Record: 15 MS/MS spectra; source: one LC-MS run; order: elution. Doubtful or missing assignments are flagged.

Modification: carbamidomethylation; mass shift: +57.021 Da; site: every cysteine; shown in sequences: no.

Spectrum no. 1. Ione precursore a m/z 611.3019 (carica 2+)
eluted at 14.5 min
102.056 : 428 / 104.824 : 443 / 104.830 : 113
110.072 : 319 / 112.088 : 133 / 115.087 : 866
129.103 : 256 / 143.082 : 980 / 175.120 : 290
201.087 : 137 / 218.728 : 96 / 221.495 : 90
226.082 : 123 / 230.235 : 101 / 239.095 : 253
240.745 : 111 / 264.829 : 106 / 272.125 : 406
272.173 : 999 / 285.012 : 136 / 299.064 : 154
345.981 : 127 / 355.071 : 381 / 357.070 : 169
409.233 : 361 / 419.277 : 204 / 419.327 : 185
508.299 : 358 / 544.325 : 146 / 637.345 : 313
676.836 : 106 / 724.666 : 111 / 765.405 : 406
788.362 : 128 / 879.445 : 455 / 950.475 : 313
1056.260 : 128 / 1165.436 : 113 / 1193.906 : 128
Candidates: {"AAEANQEVHPR": "confident"}
Bond coverage: 9 of 10 | Protein match: Acetyl-coenzyme A synthetase (acsA, A0A0H3M171) | Protein positions: 396-406 | Neutral mass: 1220.589 Da
Annotated peaks: {"y1": 175.120, "y2": 272.173, "y3": 409.233, "y4": 508.299, "y5": 637.345, "y6": 765.405, "y7": 879.445, "y8": 950.475, "b2": 143.082, "b3": 272.125, "a2": 115.087, "int AE": 201.087, "E immonium": 102.056, "H immonium": 110.072, "R-NH3 immonium": 112.088}

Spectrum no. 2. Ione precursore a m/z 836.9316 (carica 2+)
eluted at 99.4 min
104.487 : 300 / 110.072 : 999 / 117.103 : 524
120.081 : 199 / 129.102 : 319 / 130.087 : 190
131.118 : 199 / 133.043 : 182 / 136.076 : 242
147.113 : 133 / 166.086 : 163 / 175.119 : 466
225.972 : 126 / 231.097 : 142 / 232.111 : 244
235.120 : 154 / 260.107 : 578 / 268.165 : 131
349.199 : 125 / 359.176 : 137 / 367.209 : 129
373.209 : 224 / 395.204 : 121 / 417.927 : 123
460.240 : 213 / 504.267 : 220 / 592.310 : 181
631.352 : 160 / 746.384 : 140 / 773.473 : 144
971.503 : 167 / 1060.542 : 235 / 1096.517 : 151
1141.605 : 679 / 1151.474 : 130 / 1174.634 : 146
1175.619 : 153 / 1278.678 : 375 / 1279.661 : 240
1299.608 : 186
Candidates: {"VGTHHGLSFYTLGQR": "probable"}
Bond coverage: 4 of 14 | Protein match: tRNA-specific 2-thiouridylase MnmA (mnmA, Q7U387) | Protein positions: 235-249 | Neutral mass: 1671.849 Da
Annotated peaks: {"y1": 175.119, "y8": 971.503, "y10": 1141.605, "y11": 1278.678, "b4": 395.204, "a2": 129.102, "a4": 367.209, "H immonium": 110.072, "F immonium": 120.081, "Y immonium": 136.076}

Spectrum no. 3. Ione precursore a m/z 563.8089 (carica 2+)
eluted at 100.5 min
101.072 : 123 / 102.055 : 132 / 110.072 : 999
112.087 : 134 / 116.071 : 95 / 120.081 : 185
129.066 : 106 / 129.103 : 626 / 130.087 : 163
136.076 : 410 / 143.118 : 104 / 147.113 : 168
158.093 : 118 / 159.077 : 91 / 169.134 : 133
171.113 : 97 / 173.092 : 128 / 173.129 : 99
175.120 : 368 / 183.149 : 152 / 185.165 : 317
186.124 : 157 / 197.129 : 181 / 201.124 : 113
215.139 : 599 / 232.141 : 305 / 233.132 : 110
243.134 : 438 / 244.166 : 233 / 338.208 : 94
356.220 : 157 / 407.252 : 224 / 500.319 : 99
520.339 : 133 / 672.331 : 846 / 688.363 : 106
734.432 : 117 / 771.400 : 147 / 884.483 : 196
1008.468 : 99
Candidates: {"EILVPAREEA": "probable"}
Bond coverage: 3 of 9 | Protein match: FtsK/SpoIIIE family protein (L490_3698, A0ABR4RMH8) | Protein positions: 780-789 | Neutral mass: 1125.603 Da
Annotated peaks: {"y6": 672.331, "y7": 771.400, "y8": 884.483, "b2": 243.134, "b3": 356.220, "b3-H2O": 338.208, "a1": 102.055, "a2": 215.139, "R-NH3 immonium": 112.087}

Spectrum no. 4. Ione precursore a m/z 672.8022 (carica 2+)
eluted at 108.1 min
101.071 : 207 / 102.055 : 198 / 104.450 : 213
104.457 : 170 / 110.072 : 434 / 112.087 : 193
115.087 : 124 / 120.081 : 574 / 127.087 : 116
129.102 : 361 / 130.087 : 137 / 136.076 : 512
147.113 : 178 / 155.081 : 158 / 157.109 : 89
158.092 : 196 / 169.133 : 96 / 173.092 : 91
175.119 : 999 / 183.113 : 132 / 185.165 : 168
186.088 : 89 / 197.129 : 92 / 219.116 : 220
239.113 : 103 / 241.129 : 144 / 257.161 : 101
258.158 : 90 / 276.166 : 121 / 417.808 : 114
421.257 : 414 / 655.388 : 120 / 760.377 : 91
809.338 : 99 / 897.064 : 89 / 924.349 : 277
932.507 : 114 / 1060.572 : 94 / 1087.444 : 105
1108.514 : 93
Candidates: {"TRDCFEDFVR": "probable"}
Bond coverage: 4 of 9 | Protein match: UDP-N-acetylmuramate--L-alanine ligase (murC, Q7WFS3) | Protein positions: 376-385 | Neutral mass: 1343.590 Da
Annotated peaks: {"y1": 175.119, "y3": 421.257, "y8": 1087.444, "b2": 258.158, "b6": 809.338, "b7": 924.349, "y1-H2O": 157.109, "y1-NH3": 158.092, "y2-NH3": 257.161, "b2-NH3": 241.129, "E immonium": 102.055, "R-NH3 immonium": 112.087, "F immonium": 120.081}

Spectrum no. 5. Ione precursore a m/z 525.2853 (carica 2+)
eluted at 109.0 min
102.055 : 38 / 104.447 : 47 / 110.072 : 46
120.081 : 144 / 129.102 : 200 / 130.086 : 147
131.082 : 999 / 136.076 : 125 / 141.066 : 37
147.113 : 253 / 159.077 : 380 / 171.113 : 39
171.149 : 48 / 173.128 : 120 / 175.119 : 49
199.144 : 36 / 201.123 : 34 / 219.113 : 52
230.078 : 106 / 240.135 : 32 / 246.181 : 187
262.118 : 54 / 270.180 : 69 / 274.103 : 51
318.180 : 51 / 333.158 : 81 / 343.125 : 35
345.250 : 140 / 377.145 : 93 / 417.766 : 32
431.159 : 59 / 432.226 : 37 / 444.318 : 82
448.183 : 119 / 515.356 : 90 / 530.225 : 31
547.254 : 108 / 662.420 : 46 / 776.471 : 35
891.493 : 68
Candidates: {"SADNFAVVVK": "confident"}
Bond coverage: 8 of 9 | Protein match: Glutamate--cysteine ligase (gshA, Q7WES2) | Protein positions: 370-379 | Neutral mass: 1048.556 Da
Annotated peaks: {"y1": 147.113, "y2": 246.181, "y3": 345.250, "y4": 444.318, "y5": 515.356, "y6": 662.420, "y7": 776.471, "y8": 891.493, "b2": 159.077, "b3": 274.103, "y1-H2O": 129.102, "y1-NH3": 130.086, "b2-H2O": 141.066, "a2": 131.082, "int AV": 171.113, "int VV-CO": 171.149, "int VV": 199.144, "int FA": 219.113, "int DN": 230.078, "int NF": 262.118, "int AVV": 270.180, "int FAV": 318.180, "int NFA": 333.158, "int DNF": 377.145, "int NFAV": 432.226, "int ADNF": 448.183, "F immonium": 120.081}

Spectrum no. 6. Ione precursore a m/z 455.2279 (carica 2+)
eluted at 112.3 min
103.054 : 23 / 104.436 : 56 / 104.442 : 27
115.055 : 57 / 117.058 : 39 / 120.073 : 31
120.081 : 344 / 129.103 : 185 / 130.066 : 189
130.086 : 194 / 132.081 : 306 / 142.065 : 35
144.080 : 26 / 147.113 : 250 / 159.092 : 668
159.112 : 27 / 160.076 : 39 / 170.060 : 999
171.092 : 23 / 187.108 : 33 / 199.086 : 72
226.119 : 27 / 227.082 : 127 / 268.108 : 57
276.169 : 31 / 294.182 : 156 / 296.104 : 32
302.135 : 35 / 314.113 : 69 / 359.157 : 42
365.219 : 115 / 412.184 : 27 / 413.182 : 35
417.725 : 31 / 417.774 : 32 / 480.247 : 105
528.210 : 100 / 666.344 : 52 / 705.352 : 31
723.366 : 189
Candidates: {"WGSVDAFK": "confident"}
Bond coverage: 6 of 7 | Protein match: Superoxide dismutase (sodB, A0ABR4RCA7) | Protein positions: 101-108 | Neutral mass: 908.441 Da
Annotated peaks: {"y1": 147.113, "y2": 294.182, "y3": 365.219, "y4": 480.247, "y6": 666.344, "y7": 723.366, "y1-H2O": 129.103, "y1-NH3": 130.086, "y2-H2O": 276.169, "y7-H2O": 705.352, "int SV-CO": 159.112, "int SV": 187.108, "int SVD": 302.135, "int GSVD": 359.157, "F immonium": 120.081, "W immonium": 159.092}

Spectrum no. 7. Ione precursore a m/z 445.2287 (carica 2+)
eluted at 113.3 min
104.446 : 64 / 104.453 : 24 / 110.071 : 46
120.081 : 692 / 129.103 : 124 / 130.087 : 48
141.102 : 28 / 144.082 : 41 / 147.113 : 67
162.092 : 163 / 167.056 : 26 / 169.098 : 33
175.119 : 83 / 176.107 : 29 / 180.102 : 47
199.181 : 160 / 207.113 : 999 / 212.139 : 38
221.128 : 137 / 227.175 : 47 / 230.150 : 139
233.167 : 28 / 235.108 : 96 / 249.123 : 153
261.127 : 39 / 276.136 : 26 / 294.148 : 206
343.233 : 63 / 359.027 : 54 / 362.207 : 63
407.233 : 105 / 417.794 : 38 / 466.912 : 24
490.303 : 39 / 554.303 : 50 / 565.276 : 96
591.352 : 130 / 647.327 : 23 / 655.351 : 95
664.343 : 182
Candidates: {"SFTFIM(+15.99)K": "confident"}
Bond coverage: 5 of 6 | Protein match: Large ribosomal subunit protein uL11 (rplK, Q7WRE3) | Protein positions: 66-72 | Neutral mass: 888.443 Da
Annotated peaks: {"y1": 147.113, "y2": 294.148, "y3": 407.233, "y4": 554.303, "y5": 655.351, "b2": 235.108, "y1-H2O": 129.103, "y1-NH3": 130.087, "y2-CH4SO": 230.150, "y2-H2O": 276.136, "y3-CH4SO": 343.233, "y4-CH4SO": 490.303, "y5-CH4SO": 591.352, "a2": 207.113, "int FT-CO": 221.128, "int FT": 249.123, "int IM(+15.99)": 261.127, "int TFI": 362.207, "F immonium": 120.081}

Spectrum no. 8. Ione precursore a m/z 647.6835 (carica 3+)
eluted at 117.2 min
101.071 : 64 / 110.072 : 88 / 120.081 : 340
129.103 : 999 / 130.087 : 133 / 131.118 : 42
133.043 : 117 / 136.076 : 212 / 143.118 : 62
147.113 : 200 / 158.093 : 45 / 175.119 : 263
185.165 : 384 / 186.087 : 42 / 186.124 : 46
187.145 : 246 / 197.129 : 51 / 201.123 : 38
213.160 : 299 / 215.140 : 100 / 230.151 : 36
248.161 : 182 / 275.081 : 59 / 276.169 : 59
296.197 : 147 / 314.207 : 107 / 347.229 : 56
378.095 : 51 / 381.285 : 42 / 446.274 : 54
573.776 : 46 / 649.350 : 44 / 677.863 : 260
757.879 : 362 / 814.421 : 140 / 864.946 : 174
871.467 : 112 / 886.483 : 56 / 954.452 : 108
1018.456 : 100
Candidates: {"VLTLCGGAAARPQAESLAR": "probable"}
Bond coverage: 8 of 18 | Protein match: DEAD/DEAH box helicase (L490_4188, A0ABR4RHV8) | Protein positions: 104-122 | Neutral mass: 1940.029 Da
Annotated peaks: {"y1": 175.119, "y4": 446.274, "y8": 871.467, "y13^2": 649.350, "y14^2": 677.863, "y15^2": 757.879, "y16^2": 814.421, "y17^2": 864.946, "b2": 213.160, "b3": 314.207, "y1-NH3": 158.093, "b3-H2O": 296.197, "a2": 185.165, "int GGA": 186.087, "int LT-CO": 187.145, "int LT-H2O": 197.129, "int SL": 201.123, "int LT": 215.140, "int CGG": 275.081, "Q immonium": 101.071, "C(cam) immonium": 133.043}

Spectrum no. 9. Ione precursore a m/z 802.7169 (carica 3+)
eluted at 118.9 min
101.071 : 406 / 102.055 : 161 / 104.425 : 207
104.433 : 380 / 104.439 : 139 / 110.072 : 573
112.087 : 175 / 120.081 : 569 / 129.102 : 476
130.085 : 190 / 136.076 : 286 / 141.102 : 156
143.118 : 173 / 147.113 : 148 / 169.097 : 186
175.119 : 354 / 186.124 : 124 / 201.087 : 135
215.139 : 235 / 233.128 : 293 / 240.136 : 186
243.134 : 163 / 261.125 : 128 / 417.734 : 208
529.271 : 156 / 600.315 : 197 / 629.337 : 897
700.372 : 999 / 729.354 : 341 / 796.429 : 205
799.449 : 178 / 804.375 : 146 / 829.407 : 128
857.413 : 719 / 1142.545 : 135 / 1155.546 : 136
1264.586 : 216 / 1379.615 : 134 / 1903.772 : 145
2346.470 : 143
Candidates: {"RSGEVAEQPYFDNNVAPAAAGSR": "probable"}
Bond coverage: 10 of 22 | Protein match: Phage repressor (BB1678, A0A0H3LQ66) | Protein positions: 71-93 | Neutral mass: 2405.129 Da
Annotated peaks: {"y1": 175.119, "y7": 629.337, "y8": 700.372, "y9": 799.449, "y12": 1142.545, "b5": 529.271, "b6": 600.315, "b7": 729.354, "b8": 857.413, "b11": 1264.586, "b12": 1379.615, "int AP-CO": 141.102, "int AP": 169.097, "int AE": 201.087, "int PY-CO": 233.128, "int APA": 240.136, "int PY": 261.125, "Q immonium": 101.071, "E immonium": 102.055, "R-NH3 immonium": 112.087, "F immonium": 120.081, "Y immonium": 136.076}

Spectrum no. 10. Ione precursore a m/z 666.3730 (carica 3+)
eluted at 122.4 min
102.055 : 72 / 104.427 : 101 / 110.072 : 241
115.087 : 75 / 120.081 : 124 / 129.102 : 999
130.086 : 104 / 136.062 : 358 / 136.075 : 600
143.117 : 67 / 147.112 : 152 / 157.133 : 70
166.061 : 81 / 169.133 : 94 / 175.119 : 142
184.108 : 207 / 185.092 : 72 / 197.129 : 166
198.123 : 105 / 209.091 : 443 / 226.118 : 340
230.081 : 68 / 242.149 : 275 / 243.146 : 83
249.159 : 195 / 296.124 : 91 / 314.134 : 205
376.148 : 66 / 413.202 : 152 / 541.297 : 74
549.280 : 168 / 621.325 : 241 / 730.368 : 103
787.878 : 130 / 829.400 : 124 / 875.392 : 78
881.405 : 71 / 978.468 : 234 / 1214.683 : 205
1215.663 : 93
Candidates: {"NKPSEVKPVALNVPDYVK": "possible"}
Neutral mass: 1996.097 Da
Annotated peaks: {"y1": 147.112, "y5": 621.325, "y11": 1214.683, "b2": 243.146, "y1-H2O": 129.102, "y1-NH3": 130.086, "b2-NH3": 226.118, "int PSE-H2O": 296.124, "int PSE": 314.134, "int PDY": 376.148, "int PSEV": 413.202, "int PSEVK": 541.297, "E immonium": 102.055, "Y immonium": 136.075}

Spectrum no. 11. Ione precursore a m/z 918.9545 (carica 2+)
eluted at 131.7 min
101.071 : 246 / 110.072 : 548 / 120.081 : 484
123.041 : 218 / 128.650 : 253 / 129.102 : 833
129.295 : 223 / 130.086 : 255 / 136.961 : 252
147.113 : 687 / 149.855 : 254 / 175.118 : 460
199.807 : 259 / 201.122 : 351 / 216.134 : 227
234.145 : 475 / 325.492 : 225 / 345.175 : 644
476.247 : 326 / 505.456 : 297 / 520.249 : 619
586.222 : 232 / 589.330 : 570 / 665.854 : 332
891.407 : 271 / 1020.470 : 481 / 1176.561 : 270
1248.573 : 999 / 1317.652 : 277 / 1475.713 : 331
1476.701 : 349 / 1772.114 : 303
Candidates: {"TRFDGGVASELDLNQSK": "probable"}
Bond coverage: 7 of 16 | Protein match: Outer membrane efflux protein OprM (oprM_2, A0ABR4RAI7) | Protein positions: 233-249 | Neutral mass: 1835.894 Da
Annotated peaks: {"y1": 147.113, "y2": 234.145, "y4": 476.247, "y5": 589.330, "y13": 1317.652, "b4": 520.249, "b10": 1020.470, "b12": 1248.573, "b14": 1475.713, "y1-H2O": 129.102, "y1-NH3": 130.086, "y2-H2O": 216.134, "y3-NH3": 345.175, "Q immonium": 101.071, "F immonium": 120.081}

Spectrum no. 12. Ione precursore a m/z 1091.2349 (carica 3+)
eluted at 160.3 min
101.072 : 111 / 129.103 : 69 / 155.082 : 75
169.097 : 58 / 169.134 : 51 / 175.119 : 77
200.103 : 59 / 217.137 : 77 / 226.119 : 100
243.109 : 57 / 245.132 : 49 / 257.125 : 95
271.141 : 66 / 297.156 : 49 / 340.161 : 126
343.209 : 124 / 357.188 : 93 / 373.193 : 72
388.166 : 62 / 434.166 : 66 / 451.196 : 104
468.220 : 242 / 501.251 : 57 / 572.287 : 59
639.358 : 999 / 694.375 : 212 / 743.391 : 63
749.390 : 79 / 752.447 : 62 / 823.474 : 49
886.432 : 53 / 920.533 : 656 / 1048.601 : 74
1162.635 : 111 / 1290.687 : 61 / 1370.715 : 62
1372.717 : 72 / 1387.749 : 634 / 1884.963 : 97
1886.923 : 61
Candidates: {"IMQQAAQDAGKPTSSSLGLPGANQPAIPQAPAR": "probable"}
Bond coverage: 15 of 32 | Protein match: Protein HflK (hflK, A0A0H3LP34) | Protein positions: 324-356 | Neutral mass: 3270.683 Da
Annotated peaks: {"y1": 175.119, "y3": 343.209, "y6": 639.358, "y7": 752.447, "y8": 823.474, "y9": 920.533, "y10": 1048.601, "y11": 1162.635, "y13": 1290.687, "y14": 1387.749, "y14^2": 694.375, "b2": 245.132, "b3": 373.193, "b4": 501.251, "b5": 572.287, "b18^2": 886.432, "b19": 1884.963, "y14-NH3": 1370.715, "a2": 217.137, "int PG": 155.082, "int PA": 169.097, "int QA": 200.103, "int QP": 226.119, "int NQ": 243.109, "int QQ": 257.125, "int QAA": 271.141, "int QPA": 297.156, "int NQP": 340.161, "int MQQ": 388.166, "int PGANQ": 468.220, "Q immonium": 101.072}

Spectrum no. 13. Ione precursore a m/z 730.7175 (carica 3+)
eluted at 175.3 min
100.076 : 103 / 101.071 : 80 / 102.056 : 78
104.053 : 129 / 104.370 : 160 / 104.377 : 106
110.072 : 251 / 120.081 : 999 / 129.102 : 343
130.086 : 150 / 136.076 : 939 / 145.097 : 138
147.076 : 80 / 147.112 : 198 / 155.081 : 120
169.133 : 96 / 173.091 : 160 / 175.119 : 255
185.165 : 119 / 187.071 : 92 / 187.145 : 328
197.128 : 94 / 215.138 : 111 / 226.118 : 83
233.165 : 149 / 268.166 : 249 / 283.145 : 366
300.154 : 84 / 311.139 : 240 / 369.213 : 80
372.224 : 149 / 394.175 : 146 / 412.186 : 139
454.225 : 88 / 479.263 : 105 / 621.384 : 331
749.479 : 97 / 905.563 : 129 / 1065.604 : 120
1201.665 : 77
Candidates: {"YFTIGEVSDLCGVKPHVLR": "probable"}
Bond coverage: 7 of 18 | Protein match: MerR HTH family regulatory protein (L490_1840, A0ABR4RC65) | Protein positions: 19-37 | Neutral mass: 2189.131 Da
Annotated peaks: {"y1": 175.119, "y5": 621.384, "y6": 749.479, "y8": 905.563, "y9": 1065.604, "b2": 311.139, "b3": 412.186, "b3-H2O": 394.175, "a2": 283.145, "int GE": 187.071, "int TI-CO": 187.145, "int TI-H2O": 197.128, "int TI": 215.138, "int IGE": 300.154, "E immonium": 102.056, "H immonium": 110.072, "F immonium": 120.081, "Y immonium": 136.076}

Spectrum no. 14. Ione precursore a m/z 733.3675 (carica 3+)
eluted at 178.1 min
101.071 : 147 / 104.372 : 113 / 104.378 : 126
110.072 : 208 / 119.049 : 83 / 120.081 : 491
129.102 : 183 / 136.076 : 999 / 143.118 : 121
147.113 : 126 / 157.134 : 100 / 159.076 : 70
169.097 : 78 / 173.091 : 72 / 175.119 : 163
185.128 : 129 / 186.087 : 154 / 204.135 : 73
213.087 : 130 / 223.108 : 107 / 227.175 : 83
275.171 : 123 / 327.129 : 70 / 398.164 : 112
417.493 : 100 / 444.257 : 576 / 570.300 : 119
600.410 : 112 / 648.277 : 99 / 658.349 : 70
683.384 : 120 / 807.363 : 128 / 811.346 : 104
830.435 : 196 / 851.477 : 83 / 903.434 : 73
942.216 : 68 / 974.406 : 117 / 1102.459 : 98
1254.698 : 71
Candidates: {"AFYHEYYQPDNAVLIVAGK": "probable"}
Bond coverage: 8 of 18 | Protein match: Peptidase, M16 family (L490_3720, A0ABR4RMK5) | Protein positions: 212-230 | Neutral mass: 2197.081 Da
Annotated peaks: {"y1": 147.113, "y2": 204.135, "y3": 275.171, "y6": 600.410, "b5": 648.277, "b6": 811.346, "b7": 974.406, "b8": 1102.459, "y1-H2O": 129.102, "int NA": 186.087, "int PD": 213.087, "int LI": 227.175, "int PDN": 327.129, "Q immonium": 101.071, "H immonium": 110.072, "F immonium": 120.081, "Y immonium": 136.076}

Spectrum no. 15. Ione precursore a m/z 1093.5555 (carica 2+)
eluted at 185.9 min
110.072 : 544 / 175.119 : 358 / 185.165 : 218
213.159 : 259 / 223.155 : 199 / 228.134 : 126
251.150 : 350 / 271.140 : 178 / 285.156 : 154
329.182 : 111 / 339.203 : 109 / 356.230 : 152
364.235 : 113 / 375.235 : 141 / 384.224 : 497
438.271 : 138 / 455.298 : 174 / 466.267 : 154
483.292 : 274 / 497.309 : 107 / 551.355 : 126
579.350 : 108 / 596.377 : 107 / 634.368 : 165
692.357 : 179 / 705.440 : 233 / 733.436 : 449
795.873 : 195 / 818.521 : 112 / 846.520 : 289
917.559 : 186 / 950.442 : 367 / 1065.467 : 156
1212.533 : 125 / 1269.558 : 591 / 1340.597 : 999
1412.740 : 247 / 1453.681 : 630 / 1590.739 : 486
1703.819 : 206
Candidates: {"VLGNVLHLAGFDEETSETVR": "confident"}
Bond coverage: 13 of 19 | Protein match: NADH-quinone oxidoreductase (nuoG, A0ABR4RKZ8) | Protein positions: 629-648 | Neutral mass: 2185.096 Da
Annotated peaks: {"y1": 175.119, "y3": 375.235, "y6": 692.357, "y8": 950.442, "y9": 1065.467, "y10": 1212.533, "y11": 1269.558, "y12": 1340.597, "y13": 1453.681, "y14": 1590.739, "y14^2": 795.873, "y15": 1703.819, "b2": 213.159, "b4": 384.224, "b5": 483.292, "b6": 596.377, "b7": 733.436, "b8": 846.520, "b9": 917.559, "b5-NH3": 466.267, "b6-NH3": 579.350, "a2": 185.165, "a4": 356.230, "a5": 455.298, "a7": 705.440, "a8": 818.521, "int LH-CO": 223.155, "int LH": 251.150, "int GNV": 271.140, "int LGN": 285.156, "int LHL": 364.235, "H immonium": 110.072}

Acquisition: Organism of origin: Bordetella bronchiseptica. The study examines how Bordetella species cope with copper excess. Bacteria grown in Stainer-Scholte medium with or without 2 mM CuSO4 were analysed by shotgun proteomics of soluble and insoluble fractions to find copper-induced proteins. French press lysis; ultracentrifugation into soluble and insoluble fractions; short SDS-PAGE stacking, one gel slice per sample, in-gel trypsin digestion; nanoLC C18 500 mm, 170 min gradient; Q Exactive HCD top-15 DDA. Sample details: material: cells; medium: Stainer-Scholte medium. Protein digestion was performed with trypsin. Instrument for these spectra: Q Exactive.